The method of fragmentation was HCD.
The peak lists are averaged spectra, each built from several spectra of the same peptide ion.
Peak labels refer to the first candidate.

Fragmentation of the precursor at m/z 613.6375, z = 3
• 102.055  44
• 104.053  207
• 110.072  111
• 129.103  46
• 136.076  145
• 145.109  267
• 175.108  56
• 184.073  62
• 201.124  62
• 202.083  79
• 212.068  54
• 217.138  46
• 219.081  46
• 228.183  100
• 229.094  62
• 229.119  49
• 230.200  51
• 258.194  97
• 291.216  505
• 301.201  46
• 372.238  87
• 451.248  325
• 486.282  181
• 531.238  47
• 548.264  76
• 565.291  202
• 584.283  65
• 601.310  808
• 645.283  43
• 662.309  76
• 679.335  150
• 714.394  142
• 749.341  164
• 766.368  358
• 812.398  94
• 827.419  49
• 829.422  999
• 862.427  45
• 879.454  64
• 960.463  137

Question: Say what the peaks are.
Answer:
m/z 291.216: y1 +K(+144.10)
m/z 451.248: y2 +C(+57.02)
m/z 565.291: y3 +N
m/z 679.335: y4 +N
m/z 766.368: y5 +S
m/z 879.454: y6 +L
m/z 258.194: b1 +(+144.10)-L
m/z 372.238: b2 +N
m/z 486.282: b3 +N
m/z 601.310: b4 +D
m/z 714.394: b5 +I
m/z 829.422: b6 +D
m/z 960.463: b7 +M
m/z 548.264: y3-NH3
m/z 662.309: y4-NH3
m/z 749.341: y5-NH3
m/z 862.427: y6-NH3
m/z 584.283: b4-NH3
m/z 812.398: b6-NH3
m/z 230.200: a1
m/z 184.073: SN-H2O internal
m/z 201.124: LS internal
m/z 202.083: SN internal
m/z 229.094: NN internal
m/z 229.119: DI internal
m/z 104.053: immonium M
m/z 145.109: intact tag

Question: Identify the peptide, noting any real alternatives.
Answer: (+144.10)-LNNDIDMLSNNC(+57.02)K(+144.10), near certain, 99%

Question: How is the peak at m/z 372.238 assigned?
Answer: The peak at m/z 372.238 is b2: the first 2 residues (LN), charge 1+.

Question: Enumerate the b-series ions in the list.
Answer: b1, b2, b3, b4, b5, b6 and b7.